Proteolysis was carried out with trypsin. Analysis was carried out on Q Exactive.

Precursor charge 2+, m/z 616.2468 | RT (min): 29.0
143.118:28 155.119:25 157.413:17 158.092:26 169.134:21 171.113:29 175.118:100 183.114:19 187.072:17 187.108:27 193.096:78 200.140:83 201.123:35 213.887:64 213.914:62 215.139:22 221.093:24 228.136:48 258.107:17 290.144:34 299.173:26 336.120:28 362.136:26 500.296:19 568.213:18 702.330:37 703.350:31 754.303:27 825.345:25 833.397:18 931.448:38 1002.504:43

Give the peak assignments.
175.118 (y1 +R), 290.144 (y2 +D), 754.303 (y6), 825.345 (y7 +A), 221.093 (b2 +GY), 336.120 (b3 +D), 158.092 (y1-NH3), 193.096 (a2), 258.107 (DAA internal)

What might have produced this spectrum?
GYDAAAYDDDR - 99%

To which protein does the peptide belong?
Transmembrane alanine and glycine rich protein (ERS007720_01611, A0A655IQZ8), residues 451 to 461 (other genes whose proteins hold it: 5).

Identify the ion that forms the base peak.
Identity of m/z 175.118: y1 - the last residue (R), charge 1+.

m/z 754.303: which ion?
That's y6 at m/z 754.303, in other words the last 6 residues (AYDDDR), charge 1+.